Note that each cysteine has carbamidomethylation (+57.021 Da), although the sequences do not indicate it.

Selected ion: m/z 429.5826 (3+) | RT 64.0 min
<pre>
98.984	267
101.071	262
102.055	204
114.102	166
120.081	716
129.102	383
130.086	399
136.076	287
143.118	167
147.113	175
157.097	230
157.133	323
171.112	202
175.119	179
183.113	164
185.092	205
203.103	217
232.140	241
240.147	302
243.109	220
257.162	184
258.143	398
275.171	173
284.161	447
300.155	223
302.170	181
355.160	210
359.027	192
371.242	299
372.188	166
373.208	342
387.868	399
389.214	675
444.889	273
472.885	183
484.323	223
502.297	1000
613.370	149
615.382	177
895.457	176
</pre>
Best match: TTVAIDAIINQK
Reliability: confident, 99%
PTMs: none
Chemical formula: C56H99N15O19
Theoretical neutral mass: 1285.7242 Da
Precursor mass error: +1.4 ppm
Matched intensity: 54%
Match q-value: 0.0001
From protein: ATP synthase subunit alpha (atpA, P55987)
Position in protein: 177-188
Matched peaks:
<pre>
98.984	267 unknown
101.071	262 Q immonium
102.055	204 unknown
114.102	166 unknown
120.081	716 unknown
129.102	383 y1-18
130.086	399 y1-17
136.076	287 unknown
143.118	167 int. VA-28
147.113	175 y1
157.097	230 unknown
157.133	323 unknown
171.112	202 int. VA
175.119	179 unknown
183.113	164 unknown
185.092	205 b2-18
203.103	217 b2
232.140	241 unknown
240.147	302 unknown
243.109	220 int. NQ
257.162	184 y2-18
258.143	398 y2-17
275.171	173 y2
284.161	447 b3-18
300.155	223 int. AID
302.170	181 b3
355.160	210 unknown
359.027	192 unknown
371.242	299 unknown
372.188	166 y3-17
373.208	342 b4
387.868	399 unknown
389.214	675 y3
444.889	273 unknown
472.885	183 unknown
484.323	223 unknown
502.297	1000 y4
613.370	149 unknown
615.382	177 y5
895.457	176 unknown
</pre>

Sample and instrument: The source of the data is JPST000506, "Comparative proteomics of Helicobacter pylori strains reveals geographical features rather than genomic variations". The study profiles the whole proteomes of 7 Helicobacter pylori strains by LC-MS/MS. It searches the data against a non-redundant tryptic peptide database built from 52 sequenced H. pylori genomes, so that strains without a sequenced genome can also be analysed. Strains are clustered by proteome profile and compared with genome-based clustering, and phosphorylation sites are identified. Experimental condition: organism: Helicobacter pylori. Cleaved with trypsin.